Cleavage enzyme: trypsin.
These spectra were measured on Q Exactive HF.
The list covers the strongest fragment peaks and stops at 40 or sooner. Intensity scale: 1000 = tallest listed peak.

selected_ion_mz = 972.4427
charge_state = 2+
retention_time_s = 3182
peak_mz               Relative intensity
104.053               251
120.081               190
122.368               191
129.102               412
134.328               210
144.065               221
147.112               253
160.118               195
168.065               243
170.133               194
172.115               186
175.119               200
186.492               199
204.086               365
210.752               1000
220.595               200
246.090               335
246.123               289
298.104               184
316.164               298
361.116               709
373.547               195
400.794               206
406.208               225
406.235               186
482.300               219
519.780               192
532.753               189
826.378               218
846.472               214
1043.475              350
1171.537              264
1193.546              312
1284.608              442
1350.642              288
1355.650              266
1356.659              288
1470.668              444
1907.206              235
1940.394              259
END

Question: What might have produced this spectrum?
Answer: MNDLDALQDDHDGLLMK, confident

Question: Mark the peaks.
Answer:
104.05: immonium M
129.10: y1-H2O
147.11: y1
246.09: b2
361.12: b3
1043.48: y9
1171.54: y10
1284.61: y11
1355.65: y12
1356.66: y12 M+1
1470.67: y13